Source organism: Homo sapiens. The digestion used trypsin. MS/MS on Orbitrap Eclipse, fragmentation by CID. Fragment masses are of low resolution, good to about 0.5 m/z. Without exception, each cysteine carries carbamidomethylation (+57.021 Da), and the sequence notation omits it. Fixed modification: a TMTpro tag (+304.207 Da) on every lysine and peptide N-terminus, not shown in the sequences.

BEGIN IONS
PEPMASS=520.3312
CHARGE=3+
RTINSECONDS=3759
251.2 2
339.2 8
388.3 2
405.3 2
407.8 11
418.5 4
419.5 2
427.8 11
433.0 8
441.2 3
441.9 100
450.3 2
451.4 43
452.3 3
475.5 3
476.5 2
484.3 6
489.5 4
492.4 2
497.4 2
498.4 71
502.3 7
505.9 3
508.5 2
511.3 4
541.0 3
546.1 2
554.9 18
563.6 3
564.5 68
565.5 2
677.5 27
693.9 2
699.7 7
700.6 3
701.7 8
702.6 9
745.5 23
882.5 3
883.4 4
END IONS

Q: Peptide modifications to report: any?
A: No, none.

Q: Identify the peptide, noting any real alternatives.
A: {"LTPEHLIK": "99%"}

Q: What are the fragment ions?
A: y3 2+ = 339.2, y4 2+ = 407.8, b5-H2O 2+ = 433.0, b5 2+ = 441.9, y1 = 451.4, y1 M+1 = 452.3, b6 2+ = 498.4, b7 2+ = 554.9, y2 = 564.5, y2 M+1 = 565.5, y3 = 677.5, b4 = 745.5, b5 = 882.5

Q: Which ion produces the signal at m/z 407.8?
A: Ion: y4 2+. m/z: 407.8. Corresponds to the last 4 residues (HLIK), charge 2+.

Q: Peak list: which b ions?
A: b4, b5, b6 and b7.

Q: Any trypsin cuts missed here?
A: Zero.

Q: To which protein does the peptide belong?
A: E1A-binding protein p400 (EP400, Q96L91), residues 2812 to 2819.